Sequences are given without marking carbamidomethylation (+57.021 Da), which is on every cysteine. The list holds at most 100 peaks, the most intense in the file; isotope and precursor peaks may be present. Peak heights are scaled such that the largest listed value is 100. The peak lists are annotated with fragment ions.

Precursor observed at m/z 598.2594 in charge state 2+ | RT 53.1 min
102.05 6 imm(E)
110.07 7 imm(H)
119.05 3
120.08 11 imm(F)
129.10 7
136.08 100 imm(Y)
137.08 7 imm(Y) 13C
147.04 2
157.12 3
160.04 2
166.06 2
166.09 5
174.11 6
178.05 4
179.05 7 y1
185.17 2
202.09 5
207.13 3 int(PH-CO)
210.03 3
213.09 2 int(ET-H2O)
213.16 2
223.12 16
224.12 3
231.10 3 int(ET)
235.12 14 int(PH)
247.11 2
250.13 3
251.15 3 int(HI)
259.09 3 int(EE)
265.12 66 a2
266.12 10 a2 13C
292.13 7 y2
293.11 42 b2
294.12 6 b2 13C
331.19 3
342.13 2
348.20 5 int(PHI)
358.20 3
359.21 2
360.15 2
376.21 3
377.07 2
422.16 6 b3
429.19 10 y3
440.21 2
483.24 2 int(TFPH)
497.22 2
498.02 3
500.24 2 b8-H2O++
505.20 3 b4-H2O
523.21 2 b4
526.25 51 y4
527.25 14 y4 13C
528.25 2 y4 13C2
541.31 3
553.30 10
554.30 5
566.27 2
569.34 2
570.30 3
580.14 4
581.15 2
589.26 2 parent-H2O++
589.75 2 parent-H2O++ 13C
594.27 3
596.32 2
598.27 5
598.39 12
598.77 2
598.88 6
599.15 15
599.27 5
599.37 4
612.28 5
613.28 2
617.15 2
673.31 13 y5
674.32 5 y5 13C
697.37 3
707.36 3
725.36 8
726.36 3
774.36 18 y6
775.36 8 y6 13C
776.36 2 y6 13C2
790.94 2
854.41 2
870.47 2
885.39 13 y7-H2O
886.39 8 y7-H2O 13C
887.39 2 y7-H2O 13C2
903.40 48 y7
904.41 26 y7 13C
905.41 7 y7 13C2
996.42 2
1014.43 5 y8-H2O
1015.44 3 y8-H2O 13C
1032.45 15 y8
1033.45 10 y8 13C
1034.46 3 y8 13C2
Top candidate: YEETFPHIC
Confidence in the match: confident, 99%
PTMs: only the fixed ones | Formula: C54H74N12O17S | Calculated monoisotopic mass: 1194.5016 Da | Share of listed intensity explained: 74% | Backbone bonds with an ion: 8 of 8 | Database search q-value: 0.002 | Protein: Mucin-6 (MUC6, Q6W4X9) | Residues: 625-633

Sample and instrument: The specimen is from Homo sapiens. Protease: none. Acquisition was done on Orbitrap Exploris 480.